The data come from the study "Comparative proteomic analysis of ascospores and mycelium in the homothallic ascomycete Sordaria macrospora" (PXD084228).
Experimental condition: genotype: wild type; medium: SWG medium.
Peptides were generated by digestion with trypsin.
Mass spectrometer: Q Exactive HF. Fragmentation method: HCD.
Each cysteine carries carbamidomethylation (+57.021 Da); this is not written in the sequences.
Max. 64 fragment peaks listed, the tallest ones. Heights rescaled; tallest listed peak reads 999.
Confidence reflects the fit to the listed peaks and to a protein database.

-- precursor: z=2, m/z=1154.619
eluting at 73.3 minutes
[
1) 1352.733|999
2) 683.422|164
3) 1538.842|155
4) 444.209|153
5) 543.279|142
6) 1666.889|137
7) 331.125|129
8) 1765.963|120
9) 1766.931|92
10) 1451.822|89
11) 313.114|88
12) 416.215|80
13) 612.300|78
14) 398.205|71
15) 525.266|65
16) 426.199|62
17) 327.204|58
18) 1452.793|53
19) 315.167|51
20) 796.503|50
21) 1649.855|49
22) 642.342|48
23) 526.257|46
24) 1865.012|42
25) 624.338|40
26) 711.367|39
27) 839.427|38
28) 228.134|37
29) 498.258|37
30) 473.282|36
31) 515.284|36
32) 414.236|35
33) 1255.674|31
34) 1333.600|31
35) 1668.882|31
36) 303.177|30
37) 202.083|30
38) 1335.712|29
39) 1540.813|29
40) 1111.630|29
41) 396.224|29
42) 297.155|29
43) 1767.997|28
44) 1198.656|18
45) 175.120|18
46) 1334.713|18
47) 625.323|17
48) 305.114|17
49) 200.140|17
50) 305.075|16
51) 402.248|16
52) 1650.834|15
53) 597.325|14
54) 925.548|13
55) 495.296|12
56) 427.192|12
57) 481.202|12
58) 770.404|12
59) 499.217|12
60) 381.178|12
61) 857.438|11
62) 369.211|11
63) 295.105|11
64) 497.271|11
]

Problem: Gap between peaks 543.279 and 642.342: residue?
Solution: The match is valine (V): gap 99.063, residue mass 99.068.

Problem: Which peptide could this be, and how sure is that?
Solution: ESNIVVQSVPGSWELPIAVQR [confident]

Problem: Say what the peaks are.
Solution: y1 (175.120); y2 (303.177); y3 (402.248); y4 (473.282); y6 (683.422); y7 (796.503); y8 (925.548); y9 (1111.630); y10 (1198.656); y11 (1255.674); y12 (1352.733); y13 (1451.822); y14 (1538.842); y15 (1666.889); y16 (1765.963); y17 (1865.012); b3 (331.125); b4 (444.209); b5 (543.279); b6 (642.342); b7 (770.404); b8 (857.438); y12-H2O (1334.713); y12-NH3 (1335.712); y15-NH3 (1649.855); b3-H2O (313.114); b4-H2O (426.199); b5-H2O (525.266); b5-NH3 (526.257); b6-H2O (624.338); b6-NH3 (625.323); b8-H2O (839.427); a4 (416.215); a5 (515.284); int NI-CO (200.140); int SN (202.083); int NI (228.134); int SNI-H2O (297.155); int SNI (315.167); int NIV (327.204); int SNIV (414.236)